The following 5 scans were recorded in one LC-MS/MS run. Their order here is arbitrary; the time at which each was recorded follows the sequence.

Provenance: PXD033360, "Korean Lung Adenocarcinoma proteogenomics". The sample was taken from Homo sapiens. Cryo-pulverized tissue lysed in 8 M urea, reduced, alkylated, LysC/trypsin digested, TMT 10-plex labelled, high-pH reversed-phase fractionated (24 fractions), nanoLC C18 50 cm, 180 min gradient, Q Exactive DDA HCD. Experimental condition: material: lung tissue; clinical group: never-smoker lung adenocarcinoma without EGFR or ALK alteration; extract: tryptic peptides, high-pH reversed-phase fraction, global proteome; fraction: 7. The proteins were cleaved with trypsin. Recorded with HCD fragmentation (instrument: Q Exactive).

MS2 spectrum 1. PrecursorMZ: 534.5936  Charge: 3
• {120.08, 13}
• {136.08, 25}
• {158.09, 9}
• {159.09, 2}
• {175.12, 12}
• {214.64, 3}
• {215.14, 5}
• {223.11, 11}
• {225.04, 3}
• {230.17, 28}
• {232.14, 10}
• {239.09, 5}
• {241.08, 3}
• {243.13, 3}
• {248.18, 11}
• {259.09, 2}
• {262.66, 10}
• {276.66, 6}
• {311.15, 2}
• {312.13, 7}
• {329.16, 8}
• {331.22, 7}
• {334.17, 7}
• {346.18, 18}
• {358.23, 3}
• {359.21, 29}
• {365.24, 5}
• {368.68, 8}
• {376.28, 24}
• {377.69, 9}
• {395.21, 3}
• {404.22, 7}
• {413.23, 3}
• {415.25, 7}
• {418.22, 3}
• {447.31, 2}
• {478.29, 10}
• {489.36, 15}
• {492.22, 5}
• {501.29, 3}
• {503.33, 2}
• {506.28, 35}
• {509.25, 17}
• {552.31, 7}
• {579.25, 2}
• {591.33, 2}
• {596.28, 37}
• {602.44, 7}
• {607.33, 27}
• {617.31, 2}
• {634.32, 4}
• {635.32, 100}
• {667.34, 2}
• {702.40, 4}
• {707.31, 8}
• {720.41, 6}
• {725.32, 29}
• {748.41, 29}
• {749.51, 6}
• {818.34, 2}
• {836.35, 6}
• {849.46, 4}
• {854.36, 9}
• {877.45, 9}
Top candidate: (tmt)-EFELEESYNGR
How sure: 99%
Fragment assignments:
• {120.08, 13} <immonium F>
• {136.08, 25} <immonium Y>
• {158.09, 9} <y1-NH3>
• {159.09, 2} <unassigned>
• {175.12, 12} <y1>
• {214.64, 3} <unassigned>
• {215.14, 5} <EL-CO internal>
• {223.11, 11} <unassigned>
• {225.04, 3} <unassigned>
• {230.17, 28} <tag ion>
• {232.14, 10} <y2>
• {239.09, 5} <unassigned>
• {241.08, 3} <EE-H2O internal>
• {243.13, 3} <EL internal>
• {248.18, 11} <unassigned>
• {259.09, 2} <EE internal>
• {262.66, 10} <unassigned>
• {276.66, 6} <unassigned>
• {311.15, 2} <unassigned>
• {312.13, 7} <unassigned>
• {329.16, 8} <y3-NH3>
• {331.22, 7} <a1>
• {334.17, 7} <unassigned>
• {346.18, 18} <y3>
• {358.23, 3} <unassigned>
• {359.21, 29} <b1>
• {365.24, 5} <unassigned>
• {368.68, 8} <unassigned>
• {376.28, 24} <unassigned>
• {377.69, 9} <unassigned>
• {395.21, 3} <unassigned>
• {404.22, 7} <unassigned>
• {413.23, 3} <unassigned>
• {415.25, 7} <unassigned>
• {418.22, 3} <unassigned>
• {447.31, 2} <unassigned>
• {478.29, 10} <a2>
• {489.36, 15} <unassigned>
• {492.22, 5} <y4-NH3>
• {501.29, 3} <unassigned>
• {503.33, 2} <unassigned>
• {506.28, 35} <b2>
• {509.25, 17} <y4>
• {552.31, 7} <unassigned>
• {579.25, 2} <y5-NH3>
• {591.33, 2} <unassigned>
• {596.28, 37} <y5>
• {602.44, 7} <unassigned>
• {607.33, 27} <a3>
• {617.31, 2} <b3-H2O>
• {634.32, 4} <unassigned>
• {635.32, 100} <b3>
• {667.34, 2} <unassigned>
• {702.40, 4} <unassigned>
• {707.31, 8} <y6-H2O>
• {720.41, 6} <a4>
• {725.32, 29} <y6>
• {748.41, 29} <b4>
• {749.51, 6} <unassigned>
• {818.34, 2} <unassigned>
• {836.35, 6} <y7-H2O>
• {849.46, 4} <a5>
• {854.36, 9} <y7>
• {877.45, 9} <b5>
Elution time: 135.5 minutes

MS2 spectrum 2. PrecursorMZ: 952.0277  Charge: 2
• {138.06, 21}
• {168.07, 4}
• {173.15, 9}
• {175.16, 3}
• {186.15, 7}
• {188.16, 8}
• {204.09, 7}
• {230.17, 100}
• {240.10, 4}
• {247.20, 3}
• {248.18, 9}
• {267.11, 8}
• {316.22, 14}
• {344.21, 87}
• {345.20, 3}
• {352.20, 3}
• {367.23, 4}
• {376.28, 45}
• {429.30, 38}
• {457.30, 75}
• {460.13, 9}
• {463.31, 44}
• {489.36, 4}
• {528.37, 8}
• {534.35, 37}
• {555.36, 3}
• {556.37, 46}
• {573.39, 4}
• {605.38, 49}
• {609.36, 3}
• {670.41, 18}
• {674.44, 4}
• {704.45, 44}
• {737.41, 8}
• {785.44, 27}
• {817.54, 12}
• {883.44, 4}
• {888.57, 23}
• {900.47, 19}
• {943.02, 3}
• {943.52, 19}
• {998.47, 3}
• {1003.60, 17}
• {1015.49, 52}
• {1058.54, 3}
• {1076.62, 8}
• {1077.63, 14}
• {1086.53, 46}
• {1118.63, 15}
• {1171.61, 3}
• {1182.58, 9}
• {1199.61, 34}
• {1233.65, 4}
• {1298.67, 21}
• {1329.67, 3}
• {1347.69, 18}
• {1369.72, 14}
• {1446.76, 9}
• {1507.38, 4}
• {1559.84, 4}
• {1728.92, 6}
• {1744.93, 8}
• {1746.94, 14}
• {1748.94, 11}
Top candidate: (tmt)-NLVNDDDAIVAASK(tmt)
How sure: 99%
Fragment assignments:
• {138.06, 21} <unassigned>
• {168.07, 4} <unassigned>
• {173.15, 9} <unassigned>
• {175.16, 3} <unassigned>
• {186.15, 7} <unassigned>
• {188.16, 8} <unassigned>
• {204.09, 7} <unassigned>
• {230.17, 100} <tag ion>
• {240.10, 4} <unassigned>
• {247.20, 3} <unassigned>
• {248.18, 9} <unassigned>
• {267.11, 8} <unassigned>
• {316.22, 14} <a1>
• {344.21, 87} <b1>
• {345.20, 3} <unassigned>
• {352.20, 3} <unassigned>
• {367.23, 4} <unassigned>
• {376.28, 45} <y1>
• {429.30, 38} <a2>
• {457.30, 75} <b2>
• {460.13, 9} <NDDD internal>
• {463.31, 44} <y2>
• {489.36, 4} <unassigned>
• {528.37, 8} <a3>
• {534.35, 37} <y3>
• {555.36, 3} <unassigned>
• {556.37, 46} <b3>
• {573.39, 4} <unassigned>
• {605.38, 49} <y4>
• {609.36, 3} <unassigned>
• {670.41, 18} <b4>
• {674.44, 4} <unassigned>
• {704.45, 44} <y5>
• {737.41, 8} <unassigned>
• {785.44, 27} <b5>
• {817.54, 12} <y6>
• {883.44, 4} <b6-NH3>
• {888.57, 23} <y7>
• {900.47, 19} <b6>
• {943.02, 3} <precursor-H2O++>
• {943.52, 19} <precursor-NH3++>
• {998.47, 3} <b7-NH3>
• {1003.60, 17} <y8>
• {1015.49, 52} <b7>
• {1058.54, 3} <a8>
• {1076.62, 8} <unassigned>
• {1077.63, 14} <unassigned>
• {1086.53, 46} <b8>
• {1118.63, 15} <y9>
• {1171.61, 3} <a9>
• {1182.58, 9} <b9-NH3>
• {1199.61, 34} <b9>
• {1233.65, 4} <y10>
• {1298.67, 21} <b10>
• {1329.67, 3} <unassigned>
• {1347.69, 18} <y11>
• {1369.72, 14} <b11>
• {1446.76, 9} <y12>
• {1507.38, 4} <unassigned>
• {1559.84, 4} <y13>
• {1728.92, 6} <unassigned>
• {1744.93, 8} <unassigned>
• {1746.94, 14} <unassigned>
• {1748.94, 11} <unassigned>
Elution time: 142.7 minutes

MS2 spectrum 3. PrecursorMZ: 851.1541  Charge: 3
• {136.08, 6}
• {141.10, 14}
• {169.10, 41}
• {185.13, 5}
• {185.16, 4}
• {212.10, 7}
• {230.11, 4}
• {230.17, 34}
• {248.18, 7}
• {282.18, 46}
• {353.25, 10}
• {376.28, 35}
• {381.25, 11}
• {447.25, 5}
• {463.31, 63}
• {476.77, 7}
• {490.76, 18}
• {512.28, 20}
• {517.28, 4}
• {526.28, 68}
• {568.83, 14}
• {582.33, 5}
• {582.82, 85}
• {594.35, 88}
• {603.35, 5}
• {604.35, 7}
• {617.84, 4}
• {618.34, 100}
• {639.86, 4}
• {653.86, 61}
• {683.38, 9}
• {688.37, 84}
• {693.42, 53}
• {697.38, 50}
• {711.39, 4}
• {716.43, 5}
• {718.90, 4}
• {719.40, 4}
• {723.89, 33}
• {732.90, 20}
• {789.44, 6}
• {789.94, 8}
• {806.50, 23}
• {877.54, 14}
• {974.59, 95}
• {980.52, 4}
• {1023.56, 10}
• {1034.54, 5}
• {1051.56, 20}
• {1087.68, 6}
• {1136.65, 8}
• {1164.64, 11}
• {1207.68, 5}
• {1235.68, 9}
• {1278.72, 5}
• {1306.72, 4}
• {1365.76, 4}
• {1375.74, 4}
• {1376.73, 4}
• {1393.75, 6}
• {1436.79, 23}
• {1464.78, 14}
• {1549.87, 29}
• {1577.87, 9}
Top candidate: (tmt)-RYAIC(cam)SALAASALPALVMSK(tmt)
How sure: 99%
Fragment assignments:
• {136.08, 6} <immonium Y>
• {141.10, 14} <PA-CO internal>
• {169.10, 41} <PA internal>
• {185.13, 5} <AI internal>
• {185.16, 4} <unassigned>
• {212.10, 7} <AAS-H2O internal>
• {230.11, 4} <AAS internal>
• {230.17, 34} <tag ion>
• {248.18, 7} <unassigned>
• {282.18, 46} <ALP internal>
• {353.25, 10} <unassigned>
• {376.28, 35} <y1>
• {381.25, 11} <PALV internal>
• {447.25, 5} <b5++>
• {463.31, 63} <y2>
• {476.77, 7} <unassigned>
• {490.76, 18} <b6++>
• {512.28, 20} <unassigned>
• {517.28, 4} <b7-H2O++>
• {526.28, 68} <b7++>
• {568.83, 14} <unassigned>
• {582.33, 5} <unassigned>
• {582.82, 85} <b8++>
• {594.35, 88} <y3>
• {603.35, 5} <b3-NH3>
• {604.35, 7} <unassigned>
• {617.84, 4} <unassigned>
• {618.34, 100} <b9++>
• {639.86, 4} <unassigned>
• {653.86, 61} <b10++>
• {683.38, 9} <unassigned>
• {688.37, 84} <b11-H2O++>
• {693.42, 53} <y4>
• {697.38, 50} <b11++>
• {711.39, 4} <unassigned>
• {716.43, 5} <b4-NH3>
• {718.90, 4} <unassigned>
• {719.40, 4} <unassigned>
• {723.89, 33} <b12-H2O++>
• {732.90, 20} <b12++>
• {789.44, 6} <b13++>
• {789.94, 8} <b13++ isotope>
• {806.50, 23} <y5>
• {877.54, 14} <y6>
• {974.59, 95} <y7>
• {980.52, 4} <b6>
• {1023.56, 10} <a7>
• {1034.54, 5} <b7-NH3>
• {1051.56, 20} <b7>
• {1087.68, 6} <y8>
• {1136.65, 8} <a8>
• {1164.64, 11} <b8>
• {1207.68, 5} <a9>
• {1235.68, 9} <b9>
• {1278.72, 5} <a10>
• {1306.72, 4} <b10>
• {1365.76, 4} <a11>
• {1375.74, 4} <b11-H2O>
• {1376.73, 4} <b11-NH3>
• {1393.75, 6} <b11>
• {1436.79, 23} <a12>
• {1464.78, 14} <b12>
• {1549.87, 29} <a13>
• {1577.87, 9} <b13>
Elution time: 168.3 minutes

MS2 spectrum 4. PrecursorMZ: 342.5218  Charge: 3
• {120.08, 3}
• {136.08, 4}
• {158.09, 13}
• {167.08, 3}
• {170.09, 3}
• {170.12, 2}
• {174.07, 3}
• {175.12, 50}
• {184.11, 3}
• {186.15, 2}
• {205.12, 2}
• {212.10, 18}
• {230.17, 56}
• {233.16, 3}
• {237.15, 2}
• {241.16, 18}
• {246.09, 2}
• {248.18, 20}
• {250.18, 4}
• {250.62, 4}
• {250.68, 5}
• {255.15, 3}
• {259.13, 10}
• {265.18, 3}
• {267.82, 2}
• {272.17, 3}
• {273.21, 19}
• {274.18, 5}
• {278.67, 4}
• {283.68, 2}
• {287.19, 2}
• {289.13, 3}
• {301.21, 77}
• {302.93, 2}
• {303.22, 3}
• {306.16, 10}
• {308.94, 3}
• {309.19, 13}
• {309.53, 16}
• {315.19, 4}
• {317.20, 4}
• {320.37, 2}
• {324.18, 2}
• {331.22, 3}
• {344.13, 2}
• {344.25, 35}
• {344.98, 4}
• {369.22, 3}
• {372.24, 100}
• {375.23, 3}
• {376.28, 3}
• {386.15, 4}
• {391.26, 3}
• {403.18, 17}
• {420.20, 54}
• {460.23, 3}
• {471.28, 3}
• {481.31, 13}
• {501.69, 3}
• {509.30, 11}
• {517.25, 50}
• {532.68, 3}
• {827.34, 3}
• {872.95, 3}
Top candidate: (tmt)-AAHPNMR
How sure: 99%
Fragment assignments:
• {120.08, 3} <unassigned>
• {136.08, 4} <unassigned>
• {158.09, 13} <y1-NH3>
• {167.08, 3} <unassigned>
• {170.09, 3} <unassigned>
• {170.12, 2} <unassigned>
• {174.07, 3} <unassigned>
• {175.12, 50} <y1>
• {184.11, 3} <PN-CO internal>
• {186.15, 2} <unassigned>
• {205.12, 2} <unassigned>
• {212.10, 18} <PN internal>
• {230.17, 56} <tag ion>
• {233.16, 3} <unassigned>
• {237.15, 2} <unassigned>
• {241.16, 18} <unassigned>
• {246.09, 2} <NM internal>
• {248.18, 20} <unassigned>
• {250.18, 4} <unassigned>
• {250.62, 4} <y4-NH3++>
• {250.68, 5} <unassigned>
• {255.15, 3} <unassigned>
• {259.13, 10} <y4++>
• {265.18, 3} <unassigned>
• {267.82, 2} <unassigned>
• {272.17, 3} <unassigned>
• {273.21, 19} <a1>
• {274.18, 5} <unassigned>
• {278.67, 4} <unassigned>
• {283.68, 2} <unassigned>
• {287.19, 2} <unassigned>
• {289.13, 3} <y2-NH3>
• {301.21, 77} <b1>
• {302.93, 2} <unassigned>
• {303.22, 3} <unassigned>
• {306.16, 10} <y2>
• {308.94, 3} <unassigned>
• {309.19, 13} <unassigned>
• {309.53, 16} <unassigned>
• {315.19, 4} <unassigned>
• {317.20, 4} <unassigned>
• {320.37, 2} <unassigned>
• {324.18, 2} <unassigned>
• {331.22, 3} <unassigned>
• {344.13, 2} <unassigned>
• {344.25, 35} <a2>
• {344.98, 4} <unassigned>
• {369.22, 3} <unassigned>
• {372.24, 100} <b2>
• {375.23, 3} <unassigned>
• {376.28, 3} <unassigned>
• {386.15, 4} <unassigned>
• {391.26, 3} <unassigned>
• {403.18, 17} <y3-NH3>
• {420.20, 54} <y3>
• {460.23, 3} <unassigned>
• {471.28, 3} <unassigned>
• {481.31, 13} <a3>
• {501.69, 3} <unassigned>
• {509.30, 11} <b3>
• {517.25, 50} <y4>
• {532.68, 3} <unassigned>
• {827.34, 3} <unassigned>
• {872.95, 3} <unassigned>
Elution time: 60.0 minutes

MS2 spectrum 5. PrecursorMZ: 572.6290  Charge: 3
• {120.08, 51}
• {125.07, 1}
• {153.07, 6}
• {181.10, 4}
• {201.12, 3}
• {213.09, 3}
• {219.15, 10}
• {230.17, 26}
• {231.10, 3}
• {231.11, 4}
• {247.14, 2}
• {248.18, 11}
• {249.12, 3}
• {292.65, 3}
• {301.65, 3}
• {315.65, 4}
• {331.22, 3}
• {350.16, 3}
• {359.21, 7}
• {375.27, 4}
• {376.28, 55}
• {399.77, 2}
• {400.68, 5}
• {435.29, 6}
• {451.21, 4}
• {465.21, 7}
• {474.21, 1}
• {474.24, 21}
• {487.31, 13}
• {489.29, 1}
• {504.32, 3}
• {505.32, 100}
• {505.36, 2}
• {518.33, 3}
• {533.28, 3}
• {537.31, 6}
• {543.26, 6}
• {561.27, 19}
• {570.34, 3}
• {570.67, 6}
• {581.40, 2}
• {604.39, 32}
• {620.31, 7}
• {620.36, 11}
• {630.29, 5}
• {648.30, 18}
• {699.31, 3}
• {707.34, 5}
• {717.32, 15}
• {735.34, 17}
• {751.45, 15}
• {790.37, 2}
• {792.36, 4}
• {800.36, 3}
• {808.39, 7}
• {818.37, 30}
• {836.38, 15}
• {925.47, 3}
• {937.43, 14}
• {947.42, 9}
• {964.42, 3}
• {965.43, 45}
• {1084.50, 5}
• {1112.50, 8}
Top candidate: (tmt)-EDSSSTEFVEK(tmt)
How sure: 99%
Fragment assignments:
• {120.08, 51} <immonium F>
• {125.07, 1} <unassigned>
• {153.07, 6} <unassigned>
• {181.10, 4} <unassigned>
• {201.12, 3} <unassigned>
• {213.09, 3} <TE-H2O internal>
• {219.15, 10} <FV-CO internal>
• {230.17, 26} <tag ion>
• {231.10, 3} <TE internal>
• {231.11, 4} <unassigned>
• {247.14, 2} <FV internal>
• {248.18, 11} <unassigned>
• {249.12, 3} <unassigned>
• {292.65, 3} <unassigned>
• {301.65, 3} <unassigned>
• {315.65, 4} <unassigned>
• {331.22, 3} <a1>
• {350.16, 3} <unassigned>
• {359.21, 7} <b1>
• {375.27, 4} <unassigned>
• {376.28, 55} <y1>
• {399.77, 2} <unassigned>
• {400.68, 5} <unassigned>
• {435.29, 6} <unassigned>
• {451.21, 4} <unassigned>
• {465.21, 7} <unassigned>
• {474.21, 1} <unassigned>
• {474.24, 21} <b2>
• {487.31, 13} <y2-H2O>
• {489.29, 1} <unassigned>
• {504.32, 3} <unassigned>
• {505.32, 100} <y2>
• {505.36, 2} <unassigned>
• {518.33, 3} <unassigned>
• {533.28, 3} <a3>
• {537.31, 6} <unassigned>
• {543.26, 6} <b3-H2O>
• {561.27, 19} <b3>
• {570.34, 3} <unassigned>
• {570.67, 6} <unassigned>
• {581.40, 2} <unassigned>
• {604.39, 32} <y3>
• {620.31, 7} <a4>
• {620.36, 11} <unassigned>
• {630.29, 5} <b4-H2O>
• {648.30, 18} <b4>
• {699.31, 3} <unassigned>
• {707.34, 5} <a5>
• {717.32, 15} <b5-H2O>
• {735.34, 17} <b5>
• {751.45, 15} <y4>
• {790.37, 2} <unassigned>
• {792.36, 4} <unassigned>
• {800.36, 3} <unassigned>
• {808.39, 7} <a6>
• {818.37, 30} <b6-H2O>
• {836.38, 15} <b6>
• {925.47, 3} <unassigned>
• {937.43, 14} <a7>
• {947.42, 9} <b7-H2O>
• {964.42, 3} <unassigned>
• {965.43, 45} <b7>
• {1084.50, 5} <a8>
• {1112.50, 8} <b8>
Elution time: 118.8 minutes